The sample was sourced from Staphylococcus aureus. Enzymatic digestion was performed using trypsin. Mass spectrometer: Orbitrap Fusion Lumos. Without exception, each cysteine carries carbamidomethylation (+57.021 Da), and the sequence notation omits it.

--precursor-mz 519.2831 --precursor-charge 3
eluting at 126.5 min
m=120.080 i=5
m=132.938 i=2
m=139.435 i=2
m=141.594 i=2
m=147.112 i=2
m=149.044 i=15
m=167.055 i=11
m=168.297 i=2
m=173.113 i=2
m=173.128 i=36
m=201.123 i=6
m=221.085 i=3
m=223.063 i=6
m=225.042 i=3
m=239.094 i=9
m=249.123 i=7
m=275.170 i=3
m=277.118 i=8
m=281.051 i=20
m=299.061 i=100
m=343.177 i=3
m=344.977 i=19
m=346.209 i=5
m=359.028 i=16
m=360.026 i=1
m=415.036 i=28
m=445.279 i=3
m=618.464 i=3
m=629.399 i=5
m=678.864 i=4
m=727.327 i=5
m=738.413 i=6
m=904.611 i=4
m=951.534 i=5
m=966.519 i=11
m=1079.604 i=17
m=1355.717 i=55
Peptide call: TVFELDLSALVAGAK with a sodium ion in place of a proton (+21.982 Da); the site is not settled
Conf.: 45%
Lower-ranked matches: TVFEIDLSALVAGAK with a sodium ion in place of a proton (+21.982 Da); the site is not settled - 45%
Neutral mass: 1554.827 Da
Labelled peaks, assuming the first: F immonium 120.080, y1+ 147.112, a2+ 173.128, b2+ 201.123, y3+ 275.170, y4+ 346.209, y5+ 445.279, y7+ 629.399, b6+ 727.327, y10+ 966.519, y11+ 1079.604, y13+ 1355.717